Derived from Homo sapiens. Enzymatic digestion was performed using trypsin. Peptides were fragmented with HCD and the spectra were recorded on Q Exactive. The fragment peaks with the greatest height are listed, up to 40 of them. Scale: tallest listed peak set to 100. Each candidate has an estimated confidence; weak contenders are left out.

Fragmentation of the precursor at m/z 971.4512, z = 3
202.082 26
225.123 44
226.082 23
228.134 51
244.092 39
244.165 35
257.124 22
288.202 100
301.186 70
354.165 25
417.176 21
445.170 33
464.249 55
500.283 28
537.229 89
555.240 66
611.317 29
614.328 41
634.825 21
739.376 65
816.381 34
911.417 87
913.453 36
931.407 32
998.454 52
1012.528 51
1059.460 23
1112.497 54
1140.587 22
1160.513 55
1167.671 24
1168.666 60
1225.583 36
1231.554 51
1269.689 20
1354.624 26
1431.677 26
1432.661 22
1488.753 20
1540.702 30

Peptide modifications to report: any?
Yes, the peptide bears cyclisation to pyroglutamate on the N-terminus.

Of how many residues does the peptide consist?
A total of 26 residues.

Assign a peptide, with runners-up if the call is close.
(pyro)-QLENSLNEFGEKWELNSGDGAFYGPK (confidence 99%)

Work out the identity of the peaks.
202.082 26 NS internal
225.123 44 b2
226.082 23 EN-H2O internal
228.134 51 LN internal
244.092 39 EN internal
244.165 35 y2
257.124 22 ?
288.202 100 ?
301.186 70 y3
354.165 25 b3
417.176 21 ?
445.170 33 ?
464.249 55 y4
500.283 28 ?
537.229 89 b5-H2O
555.240 66 b5
611.317 29 y5
614.328 41 ?
634.825 21 ?
739.376 65 y7
816.381 34 ?
911.417 87 b8
913.453 36 ?
931.407 32 ?
998.454 52 y10
1012.528 51 ?
1059.460 23 ?
1112.497 54 y11
1140.587 22 ?
1160.513 55 ?
1167.671 24 ?
1168.666 60 ?
1225.583 36 y12
1231.554 51 ?
1269.689 20 ?
1354.624 26 y13
1431.677 26 ?
1432.661 22 ?
1488.753 20 ?
1540.702 30 y14

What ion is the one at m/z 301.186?
m/z 301.186 is due to y3, that is, the last 3 residues (GPK), charge 1+.

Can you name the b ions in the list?
b2, b3, b5 and b8.